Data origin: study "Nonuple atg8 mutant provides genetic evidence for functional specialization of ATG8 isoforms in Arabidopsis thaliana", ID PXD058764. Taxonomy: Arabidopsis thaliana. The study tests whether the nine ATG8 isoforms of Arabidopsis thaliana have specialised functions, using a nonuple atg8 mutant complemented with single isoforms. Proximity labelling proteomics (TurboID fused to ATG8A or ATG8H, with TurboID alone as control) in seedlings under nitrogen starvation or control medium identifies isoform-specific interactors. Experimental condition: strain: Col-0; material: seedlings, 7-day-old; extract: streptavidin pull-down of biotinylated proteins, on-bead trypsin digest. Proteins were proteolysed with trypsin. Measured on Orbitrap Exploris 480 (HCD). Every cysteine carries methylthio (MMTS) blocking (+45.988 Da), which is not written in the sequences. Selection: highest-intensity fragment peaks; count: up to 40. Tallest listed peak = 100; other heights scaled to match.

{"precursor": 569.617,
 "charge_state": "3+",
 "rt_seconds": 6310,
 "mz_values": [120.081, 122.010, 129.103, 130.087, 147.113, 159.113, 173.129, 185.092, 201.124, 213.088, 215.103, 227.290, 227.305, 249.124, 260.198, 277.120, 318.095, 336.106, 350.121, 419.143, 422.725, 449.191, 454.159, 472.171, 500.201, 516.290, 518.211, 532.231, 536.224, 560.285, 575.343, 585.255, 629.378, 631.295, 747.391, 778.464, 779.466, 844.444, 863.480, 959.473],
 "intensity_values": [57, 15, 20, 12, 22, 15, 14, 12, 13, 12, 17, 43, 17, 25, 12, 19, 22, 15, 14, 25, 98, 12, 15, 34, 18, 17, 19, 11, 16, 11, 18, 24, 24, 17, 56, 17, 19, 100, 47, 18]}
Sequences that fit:
1. VSCLSIVDPGDSDIIK, probability 99%
Molecular formula: C72H123N17O26S2; Calculated mass: 1705.8267 Da; Matched intensity: 62%; Bond coverage: 9 of 15; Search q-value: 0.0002; Measured neutral mass: 1705.829 Da; Order taken from the database: V1-C3, I6-V7, G10-D11, S12-I14
Explained peaks:
129.103: y1-H2O
130.087: y1-NH3
147.113: y1
159.113: a2
173.129: LS-CO internal
185.092: DP-CO internal
201.124: LS internal
213.088: DP internal
215.103: VD internal
260.198: y2
318.095: b3-H2O
336.106: b3
350.121: SCL internal
422.725: y8++
449.191: b4
472.171: PGDSD internal
518.211: b5-H2O
536.224: b5
575.343: y5
585.255: PGDSDI internal
631.295: b6-H2O
747.391: y7
844.444: y8
959.473: y9